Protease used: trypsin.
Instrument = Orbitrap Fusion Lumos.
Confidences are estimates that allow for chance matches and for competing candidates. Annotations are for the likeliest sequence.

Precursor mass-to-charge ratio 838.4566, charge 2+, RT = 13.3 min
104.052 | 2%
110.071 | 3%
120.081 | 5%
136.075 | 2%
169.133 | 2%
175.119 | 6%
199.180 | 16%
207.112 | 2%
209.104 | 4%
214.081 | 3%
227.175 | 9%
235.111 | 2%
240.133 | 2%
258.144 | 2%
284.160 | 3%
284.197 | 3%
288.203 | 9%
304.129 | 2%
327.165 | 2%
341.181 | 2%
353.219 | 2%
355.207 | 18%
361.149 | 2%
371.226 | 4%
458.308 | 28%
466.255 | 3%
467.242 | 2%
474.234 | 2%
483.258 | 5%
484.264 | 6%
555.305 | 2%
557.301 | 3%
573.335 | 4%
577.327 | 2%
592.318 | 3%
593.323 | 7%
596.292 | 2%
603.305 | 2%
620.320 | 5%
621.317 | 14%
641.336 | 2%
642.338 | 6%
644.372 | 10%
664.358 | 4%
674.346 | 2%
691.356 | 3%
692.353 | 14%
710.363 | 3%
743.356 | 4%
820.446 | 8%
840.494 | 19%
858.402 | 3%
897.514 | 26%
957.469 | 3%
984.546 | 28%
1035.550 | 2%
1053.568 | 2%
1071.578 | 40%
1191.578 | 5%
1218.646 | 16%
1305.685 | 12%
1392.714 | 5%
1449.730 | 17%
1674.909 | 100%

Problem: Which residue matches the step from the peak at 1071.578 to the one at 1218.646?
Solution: The gap amounts to 147.068; the matching residue is phenylalanine (F) at residue mass 147.068.

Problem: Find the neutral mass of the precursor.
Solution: Evaluating 2 × (m/z − 1.00728) gives 1674.899 Da.

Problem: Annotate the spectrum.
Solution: 1071.578 y11, 984.546 y10, 458.308 y4, 897.514 y9, 840.494 y8, 1449.730 y15, 1218.646 y12, 199.180 a2, 1305.685 y13, 644.372 y6, 227.175 b2, 288.203 y2, 175.119 y1, 484.264 y10-NH3++, 120.081 immonium F, 1392.714 y14, 371.226 b4, 573.335 y5, 284.197 b3, 240.133 internal-LGS-H2O, 258.144 internal-LGS, 1053.568 y11-H2O, 353.219 b4-H2O, 674.346 b7-H2O, 341.181 internal-SGPV

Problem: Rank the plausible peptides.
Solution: LLGSSFSSGPVADGIIR
Match probability: 0.99

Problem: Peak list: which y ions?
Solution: y1, y2, y4, y5, y6, y8, y9, y10, y11, y12, y13, y14 and y15.

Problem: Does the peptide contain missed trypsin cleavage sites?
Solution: Zero missed sites.